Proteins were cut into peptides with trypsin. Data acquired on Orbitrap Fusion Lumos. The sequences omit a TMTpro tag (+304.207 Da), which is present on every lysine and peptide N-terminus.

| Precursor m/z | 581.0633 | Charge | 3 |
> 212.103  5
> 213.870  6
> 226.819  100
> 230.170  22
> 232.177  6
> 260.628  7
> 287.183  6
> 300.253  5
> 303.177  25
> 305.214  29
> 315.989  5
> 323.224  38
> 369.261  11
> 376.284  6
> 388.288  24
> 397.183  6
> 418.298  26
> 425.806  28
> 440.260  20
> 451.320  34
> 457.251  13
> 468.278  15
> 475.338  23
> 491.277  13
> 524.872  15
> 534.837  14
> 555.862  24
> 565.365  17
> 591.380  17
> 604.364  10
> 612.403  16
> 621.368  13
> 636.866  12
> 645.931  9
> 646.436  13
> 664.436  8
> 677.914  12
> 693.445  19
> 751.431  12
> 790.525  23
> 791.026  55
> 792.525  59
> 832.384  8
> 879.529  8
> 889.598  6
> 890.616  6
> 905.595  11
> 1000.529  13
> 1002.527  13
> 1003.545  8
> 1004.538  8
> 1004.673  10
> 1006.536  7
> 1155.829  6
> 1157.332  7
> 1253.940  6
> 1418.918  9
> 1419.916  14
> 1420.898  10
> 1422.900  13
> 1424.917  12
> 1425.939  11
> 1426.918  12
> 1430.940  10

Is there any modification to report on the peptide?
Modifications to report: none.

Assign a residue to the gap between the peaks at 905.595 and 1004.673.
Subtraction gives 99.078, which matches the residue mass of valine (V) (99.068).

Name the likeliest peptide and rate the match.
KVLVIEK, probability 0.90

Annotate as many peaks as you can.
451.320 is y1, 693.445 is y3, 905.595 is y5, 1004.673 is y6, 369.261 is b1 2+, 475.338 is b3 2+, 524.872 is b4 2+, 645.931 is b6 2+, 305.214 is whole tag, 646.436 is b6 2+ 13C